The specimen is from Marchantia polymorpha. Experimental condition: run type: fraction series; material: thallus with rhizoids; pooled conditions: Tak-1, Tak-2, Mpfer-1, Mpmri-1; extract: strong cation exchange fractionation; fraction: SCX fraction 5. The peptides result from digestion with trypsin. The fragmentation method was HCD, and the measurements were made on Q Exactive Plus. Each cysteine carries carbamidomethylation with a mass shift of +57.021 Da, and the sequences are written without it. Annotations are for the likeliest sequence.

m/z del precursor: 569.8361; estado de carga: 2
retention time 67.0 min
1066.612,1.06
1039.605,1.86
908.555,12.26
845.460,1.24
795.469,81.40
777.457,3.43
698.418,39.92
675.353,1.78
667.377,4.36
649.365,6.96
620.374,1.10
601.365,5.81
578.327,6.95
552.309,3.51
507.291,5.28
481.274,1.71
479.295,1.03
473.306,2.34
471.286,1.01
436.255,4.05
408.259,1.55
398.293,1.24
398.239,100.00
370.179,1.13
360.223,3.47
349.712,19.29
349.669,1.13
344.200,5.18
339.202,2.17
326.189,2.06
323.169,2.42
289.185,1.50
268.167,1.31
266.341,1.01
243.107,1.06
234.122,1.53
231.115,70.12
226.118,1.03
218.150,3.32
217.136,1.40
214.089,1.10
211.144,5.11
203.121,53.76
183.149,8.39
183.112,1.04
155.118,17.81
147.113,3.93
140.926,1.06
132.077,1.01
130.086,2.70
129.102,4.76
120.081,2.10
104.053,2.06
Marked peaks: 147.113 (y1 +K), 218.150 (y2 +A), 289.185 (y3 +A), 360.223 (y4 +A), 473.306 (y5 +I), 601.365 (y7 +GA), 698.418 (y8 +P), 349.712 (y8 2+), 795.469 (y9 +P), 398.239 (y9 2+), 908.555 (y10 +L), 231.115 (b2 +VM), 344.200 (b3 +L), 129.102 (y1-H2O), 130.086 (y1-NH3), 326.189 (b3-H2O), 203.121 (a2), 183.149 (internal LP-CO), 211.144 (internal LP), 226.118 (internal PGA), 323.169 (internal PPGA), 339.202 (internal PGAI), 436.255 (internal PPGAI), 481.274 (internal PGAIAA), 507.291 (internal PPGAIA), 104.053 (immonium M)
Match: VMLPPGAIAAAK [99%]
Modifications: none
Monoisotopic mass: 1137.6580 Da
Precursor error: -0.3 ppm
Matched intensity: 86%
Bonds covered: 9 of 11
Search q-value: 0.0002
Protein match: Aminotransferase class I/classII large domain-containing protein (AXG93_4689s1670, A0A176WKI5)
Organism: Marchantia polymorpha